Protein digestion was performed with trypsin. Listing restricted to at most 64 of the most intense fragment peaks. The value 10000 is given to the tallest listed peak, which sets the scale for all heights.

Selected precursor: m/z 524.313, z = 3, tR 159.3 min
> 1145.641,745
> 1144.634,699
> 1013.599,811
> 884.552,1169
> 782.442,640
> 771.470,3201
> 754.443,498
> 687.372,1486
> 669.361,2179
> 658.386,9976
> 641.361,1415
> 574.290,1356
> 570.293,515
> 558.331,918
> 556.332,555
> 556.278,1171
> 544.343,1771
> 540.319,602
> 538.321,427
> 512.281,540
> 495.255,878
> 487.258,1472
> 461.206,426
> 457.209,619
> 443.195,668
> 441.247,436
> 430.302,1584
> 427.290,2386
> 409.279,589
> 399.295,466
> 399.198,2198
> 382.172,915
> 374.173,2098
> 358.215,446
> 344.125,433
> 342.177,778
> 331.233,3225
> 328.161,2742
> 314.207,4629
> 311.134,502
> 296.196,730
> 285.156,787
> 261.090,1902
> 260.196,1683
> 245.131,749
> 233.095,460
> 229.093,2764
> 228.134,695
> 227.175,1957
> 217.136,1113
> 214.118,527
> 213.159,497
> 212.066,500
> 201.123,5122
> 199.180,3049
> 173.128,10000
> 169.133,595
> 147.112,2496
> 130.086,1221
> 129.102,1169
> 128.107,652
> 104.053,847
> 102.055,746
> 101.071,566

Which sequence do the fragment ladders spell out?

Precursor at m/z 524.313 and 3+, hence neutral mass 1569.917 Da.

Reading the y ions from the C-terminus, with water plus a proton (19.018) as the start:
y1 147.112: +128.094 = K
y2 260.196: +113.084 = L/I
y3 331.233: +71.037 = A
y4 430.302: +99.069 = V
y5 544.343: +114.041 = N
y6 658.386: +114.043 = N
y7 771.470: +113.084 = L/I
y8 884.552: +113.082 = L/I
y9 1013.599: +129.047 = E
y10 1144.634: +131.035 = M
From the last y ion to the intact peptide (MH+): 426.29 = an unresolved gap

Here is the b series, read from the N-terminus and starting from a proton (1.007):
b2 201.123: +200.116 = perhaps L/I + S, or T + V (order unknown)
b3 314.207: +113.084 = L/I
b4 427.290: +113.083 = L/I
b5 558.331: +131.041 = M
b6 687.372: +129.041 = E

These steps get as far as [gap 200.116]LLMELLNNVALK, leaving the gaps open. L stands for leucine or isoleucine, which have the same mass.

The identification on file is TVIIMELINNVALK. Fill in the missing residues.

TV weighs 200.116, for the gap of 200.116.
Whole peptide: calculated 1569.916 Da, measured 1569.917.

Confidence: 0.99
Explained peaks: a2 at 173.128, y6 at 658.386, b2 at 201.123, b3 at 314.207, y3 at 331.233, y7 at 771.470, internal II-CO at 199.180, internal NN at 229.093, internal NNV at 328.161, y1 at 147.112, b4 at 427.290, internal NNVA at 399.198, b6-H2O at 669.361, internal IME at 374.173, internal II at 227.175, internal ME at 261.090, y5 at 544.343, y2 at 260.196, y4 at 430.302, b6 at 687.372, internal IIME at 487.258, y6-NH3 at 641.361, y1-NH3 at 130.086, y1-H2O at 129.102, y8 at 884.552, internal IM-CO at 217.136, b5 at 558.331, M immonium at 104.053, y9 at 1013.599, internal NVA at 285.156, internal INN at 342.177, internal IM at 245.131, E immonium at 102.055, y10 isotope at 1145.641, b3-H2O at 296.196, y10 at 1144.634, internal IN at 228.134, b7-H2O at 782.442, b5-H2O at 540.319, b4-H2O at 409.279, internal NV at 214.118, y7-NH3 at 754.443, internal VI at 213.159, a4 at 399.295, internal ME-CO at 233.095, internal IIM at 358.215, internal INNV at 441.247